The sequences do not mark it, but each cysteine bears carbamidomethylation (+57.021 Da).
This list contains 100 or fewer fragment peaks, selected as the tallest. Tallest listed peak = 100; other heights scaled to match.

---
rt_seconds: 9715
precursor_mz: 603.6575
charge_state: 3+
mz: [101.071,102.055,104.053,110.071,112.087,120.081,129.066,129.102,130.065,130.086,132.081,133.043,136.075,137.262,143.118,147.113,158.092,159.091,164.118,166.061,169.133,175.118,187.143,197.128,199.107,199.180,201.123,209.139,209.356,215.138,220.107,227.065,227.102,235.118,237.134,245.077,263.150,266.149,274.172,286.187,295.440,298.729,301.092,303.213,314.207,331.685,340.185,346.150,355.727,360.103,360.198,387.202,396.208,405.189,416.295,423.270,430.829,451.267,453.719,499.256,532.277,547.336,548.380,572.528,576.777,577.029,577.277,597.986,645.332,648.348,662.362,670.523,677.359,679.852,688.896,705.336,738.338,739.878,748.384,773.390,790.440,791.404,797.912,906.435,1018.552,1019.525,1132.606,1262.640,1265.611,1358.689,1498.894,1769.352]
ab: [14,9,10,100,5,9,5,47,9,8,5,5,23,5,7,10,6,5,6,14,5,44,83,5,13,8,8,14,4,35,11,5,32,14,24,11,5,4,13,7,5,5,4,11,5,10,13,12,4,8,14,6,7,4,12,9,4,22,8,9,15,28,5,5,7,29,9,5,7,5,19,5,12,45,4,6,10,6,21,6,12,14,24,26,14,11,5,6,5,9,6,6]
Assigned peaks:
mz,ion
175.118,y1 +R
303.213,y2 +K
416.295,y3 +L
547.336,y4 +M
274.172,y4^2
662.362,y5 +D
331.685,y5^2
791.404,y6 +E
396.208,y6^2
906.435,y7 +D
453.719,y7^2
1019.525,y8 +L
1132.606,y9 +L
1358.689,y11 +PE
679.852,y11^2
748.384,y12^2 +H
499.256,y12^3
797.912,y13^2 +V
532.277,y13^3
215.138,b2 +TI
314.207,b3 +V
451.267,b4 +H
677.359,b6 +PE
790.440,b7 +L
1018.552,b9 +LD
1262.640,b11 +ED
158.092,y1-17
286.187,y2-17
645.332,y5-17
773.390,y6-18
387.202,y6-18^2
197.128,b2-18
187.143,a2
423.270,a4
597.986,parent-17^3
199.107,int. PE-28
209.139,int. VH-28
227.065,int. DE-18
227.102,int. PE
235.118,int. HP
237.134,int. VH
245.077,int. DE
340.185,int. PEL
360.103,int. DED
102.055,immonium E
104.053,immonium M
110.071,immonium H
112.087,immonium R-17
Leading candidate: TIVHPELLDEDMLKR
Posterior probability: 99%
Formula: C79H133N21O25S; Monoisotopic mass: 1807.9502 Da; Backbone bonds with an ion: 12 of 14; Residues the ladder does not order: T1-I2, P5-E6

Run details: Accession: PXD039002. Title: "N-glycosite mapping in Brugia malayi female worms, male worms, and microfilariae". The analysed material came from Brugia malayi. Experimental condition: material: whole worms; time: adult male; treatment: PNGase F deglycosylation in 18O water; extract: total tryptic peptides (no enrichment). The sample was digested using trypsin. The instrument in this experiment was Q Exactive.